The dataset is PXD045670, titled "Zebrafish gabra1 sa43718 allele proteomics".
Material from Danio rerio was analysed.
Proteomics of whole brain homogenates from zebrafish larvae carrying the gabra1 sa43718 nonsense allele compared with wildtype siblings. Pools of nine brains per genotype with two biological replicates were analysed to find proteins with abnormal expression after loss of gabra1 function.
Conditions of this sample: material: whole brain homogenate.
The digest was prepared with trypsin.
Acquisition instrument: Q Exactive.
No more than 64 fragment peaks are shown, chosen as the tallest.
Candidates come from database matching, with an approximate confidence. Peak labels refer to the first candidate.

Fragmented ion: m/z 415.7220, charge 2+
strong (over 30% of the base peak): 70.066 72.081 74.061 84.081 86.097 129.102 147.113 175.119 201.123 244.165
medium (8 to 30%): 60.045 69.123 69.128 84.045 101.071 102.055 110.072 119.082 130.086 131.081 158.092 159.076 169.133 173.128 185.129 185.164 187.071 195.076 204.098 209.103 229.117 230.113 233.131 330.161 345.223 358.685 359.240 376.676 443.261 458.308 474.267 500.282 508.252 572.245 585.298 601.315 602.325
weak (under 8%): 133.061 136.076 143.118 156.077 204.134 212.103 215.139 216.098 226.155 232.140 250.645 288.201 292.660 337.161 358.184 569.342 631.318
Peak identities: {"y1 +R": 175.12, "y2 +G": 232.14, "y3 +L": 345.22, "y4 +E": 474.27, "y5 +Q": 602.33, "b2 +VE": 229.12, "y1-NH3": 158.09, "y5-NH3": 585.30, "y5-H2O 2+": 292.66, "a2": 201.12, "immonium V": 72.08, "immonium E-H2O": 84.05, "immonium L/I": 86.10, "immonium Q": 101.07, "immonium E": 102.06}
Ranking: {"VEQELGR": 0.99}
Modified residues: none
Mass error: +0.1 ppm
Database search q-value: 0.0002
Measured neutral mass: 829.429 Da